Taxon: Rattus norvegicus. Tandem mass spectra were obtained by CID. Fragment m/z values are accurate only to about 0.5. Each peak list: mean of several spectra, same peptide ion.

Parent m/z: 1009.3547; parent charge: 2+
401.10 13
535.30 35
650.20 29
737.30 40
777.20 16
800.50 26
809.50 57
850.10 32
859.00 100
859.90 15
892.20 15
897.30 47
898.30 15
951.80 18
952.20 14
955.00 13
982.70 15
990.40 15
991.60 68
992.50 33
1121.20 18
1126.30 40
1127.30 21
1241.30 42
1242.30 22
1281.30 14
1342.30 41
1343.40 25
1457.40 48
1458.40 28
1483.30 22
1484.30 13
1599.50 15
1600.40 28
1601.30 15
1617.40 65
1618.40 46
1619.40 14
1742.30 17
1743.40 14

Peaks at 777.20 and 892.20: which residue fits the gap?
Observed 115.00, residue mass 115.03, matched to aspartate (D).

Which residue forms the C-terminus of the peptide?
Lysine, symbol K.

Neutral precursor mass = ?
Using (m/z − 1.00728) × 2, the mass is 2016.695 Da.

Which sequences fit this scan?
1. DWVC[+57.0215]DTDNDC[+57.0215]SDGSDEK (99%)

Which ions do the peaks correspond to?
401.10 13 b3
535.30 35 y5
650.20 29 y6
737.30 40 y7
777.20 16 b6
800.50 26 n/a
809.50 57 y14++
850.10 32 n/a
859.00 100 y15++
859.90 15 n/a
892.20 15 b7
897.30 47 y8
898.30 15 y8 13C
951.80 18 y16++
952.20 14 n/a
955.00 13 n/a
982.70 15 n/a
990.40 15 n/a
991.60 68 n/a
992.50 33 n/a
1121.20 18 b9
1126.30 40 y10
1127.30 21 y10 13C
1241.30 42 y11
1242.30 22 y11 13C
1281.30 14 b10
1342.30 41 y12
1343.40 25 y12 13C
1457.40 48 y13
1458.40 28 y13 13C
1483.30 22 b12
1484.30 13 b12 13C
1599.50 15 y14-H2O or a14
1600.40 28 y14-NH3
1601.30 15 y14-NH3 13C
1617.40 65 y14
1618.40 46 y14 13C
1619.40 14 n/a
1742.30 17 b15
1743.40 14 b15 13C